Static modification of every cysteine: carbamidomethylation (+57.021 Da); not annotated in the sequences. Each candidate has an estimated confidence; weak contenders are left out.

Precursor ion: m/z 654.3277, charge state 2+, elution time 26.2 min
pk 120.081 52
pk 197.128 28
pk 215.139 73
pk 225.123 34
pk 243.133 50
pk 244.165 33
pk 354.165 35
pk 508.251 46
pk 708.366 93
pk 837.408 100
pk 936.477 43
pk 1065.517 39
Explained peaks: 508.251: y4, 708.366: y6, 837.408: y7, 936.477: y8, 1065.517: y9, 243.133: b2, 225.123: b2-H2O, 354.165: b3-H2O, 215.139: a2, 120.081: imm. F
ID: ELEVESIEFGR
Reliability: 0.99
Monoisotopic mass: 1306.6405 Da
Matched intensity: 90%
Bond coverage: 5 of 10
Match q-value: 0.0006

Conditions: Sample details: material: biological traces on historical clothing; extract: SDS-PAGE single band, trypsin digest. Proteolysis: trypsin. Recorded on Orbitrap Astral.